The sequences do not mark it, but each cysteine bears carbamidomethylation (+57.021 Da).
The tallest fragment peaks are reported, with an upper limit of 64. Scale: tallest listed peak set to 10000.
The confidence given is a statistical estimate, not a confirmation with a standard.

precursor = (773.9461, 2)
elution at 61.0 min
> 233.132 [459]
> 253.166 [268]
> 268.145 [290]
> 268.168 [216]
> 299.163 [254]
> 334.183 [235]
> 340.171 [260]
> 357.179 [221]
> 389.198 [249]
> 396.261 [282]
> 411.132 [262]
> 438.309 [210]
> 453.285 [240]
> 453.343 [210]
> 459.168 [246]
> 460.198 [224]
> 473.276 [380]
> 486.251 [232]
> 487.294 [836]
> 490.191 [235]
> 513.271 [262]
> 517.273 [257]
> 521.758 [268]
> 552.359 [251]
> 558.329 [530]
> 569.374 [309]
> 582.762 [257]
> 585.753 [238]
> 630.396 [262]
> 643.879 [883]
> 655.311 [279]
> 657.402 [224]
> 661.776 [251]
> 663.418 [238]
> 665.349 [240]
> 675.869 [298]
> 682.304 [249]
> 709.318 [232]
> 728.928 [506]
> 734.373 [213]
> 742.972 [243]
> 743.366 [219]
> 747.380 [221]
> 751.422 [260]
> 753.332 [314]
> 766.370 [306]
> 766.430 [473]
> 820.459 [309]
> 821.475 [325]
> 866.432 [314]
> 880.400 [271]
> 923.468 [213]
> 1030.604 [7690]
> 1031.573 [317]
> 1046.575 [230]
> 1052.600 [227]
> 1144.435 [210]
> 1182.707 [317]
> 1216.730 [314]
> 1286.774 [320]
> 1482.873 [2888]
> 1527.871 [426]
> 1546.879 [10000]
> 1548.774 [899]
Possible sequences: {"M(+15.99)LAGKPLYVALAQR": "90%"}
Modified residues: oxidation on M1 | Molecular formula: C70H119N19O18S | Mass error: +4.9 ppm | Explained intensity: 31% | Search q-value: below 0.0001 | Source protein: Polyadenylate-binding protein, cytoplasmic and nuclear (pab1, P31209) | Protein positions: 428-441 | Order taken from the database: M1-L2, A3-K5, P6-L7, L11-R14
Ion assignments:
233.132 a2
357.179 y3-NH3
473.276 internal PLYV
487.294 y4
517.273 b5
558.329 y5
643.879 y12++
657.402 y6
663.418 b7-CH4SO
820.459 y7
1030.604 y9
1286.774 y12

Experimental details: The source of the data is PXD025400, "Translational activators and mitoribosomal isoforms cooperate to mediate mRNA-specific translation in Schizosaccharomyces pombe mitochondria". Source species: Schizosaccharomyces pombe 927. The study identifies translational activators (Cbp7, Cbp8) and partners controlling Cytb and Cox1 synthesis in fission yeast mitochondria. cMyc-tagged Cbp7, Mrh5 and Ppr4 were immunoprecipitated from mitochondrial extracts, with an untagged wild type as control, and co-purifying proteins were identified by LC-MS/MS. Sample details: material: mitochondria; extract: anti-cMyc immunoprecipitate. The digestion used trypsin. Instrument used: timsTOF Pro.